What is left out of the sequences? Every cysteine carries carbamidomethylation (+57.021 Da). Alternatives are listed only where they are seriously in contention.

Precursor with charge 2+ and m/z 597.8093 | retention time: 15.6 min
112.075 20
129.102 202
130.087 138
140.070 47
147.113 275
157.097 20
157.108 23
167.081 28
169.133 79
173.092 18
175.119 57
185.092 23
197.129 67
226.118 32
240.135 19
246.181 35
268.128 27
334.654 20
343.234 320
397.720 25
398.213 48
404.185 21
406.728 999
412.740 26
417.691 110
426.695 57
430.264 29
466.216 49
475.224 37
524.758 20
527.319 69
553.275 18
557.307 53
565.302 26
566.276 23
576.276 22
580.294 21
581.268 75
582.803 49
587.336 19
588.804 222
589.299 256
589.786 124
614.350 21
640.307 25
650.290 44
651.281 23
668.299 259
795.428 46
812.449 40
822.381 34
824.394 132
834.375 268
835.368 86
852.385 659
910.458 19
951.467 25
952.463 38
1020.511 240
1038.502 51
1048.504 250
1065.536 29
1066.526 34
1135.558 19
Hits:
- RSSSYSPSPVK	0.99
Mods: none
Theoretical neutral mass: 1193.6041 Da
Precursor mass error: -0.0 ppm
Order taken from the database: S2-Y5
Fragment annotation: 852.39 b_8, 343.23 y_3, 147.11 y_1, 834.38 b_8-H2O, 668.30 b_6, 589.30 prec-NH3²⁺, 1048.50 b_10, 1020.51 a_10, 588.80 prec-H2O²⁺, 129.10 y_1-H2O, 130.09 y_1-NH3, 824.39 a_8, 417.69 b_8-H2O²⁺, 169.13 int. PV-CO, 581.27 b_5, 527.32 y_5, 197.13 int. PV, 426.70 b_8²⁺, 1038.50 y_10, 466.22 b_9-H2O²⁺, 650.29 b_6-H2O, 475.22 b_9²⁺, 246.18 y_2, 430.26 y_4, 167.08 int. SP-H2O, 640.31 a_6, 185.09 int. SP, 614.35 y_6, 157.10 int. SP-CO, 334.65 b_6²⁺, 524.76 b_10²⁺, 553.28 a_5

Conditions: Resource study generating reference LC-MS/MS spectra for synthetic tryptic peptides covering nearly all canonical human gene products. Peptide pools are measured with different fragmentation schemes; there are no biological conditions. Sample conditions: run type: standard. The method of fragmentation was HCD. Sample: chemically synthesised peptides.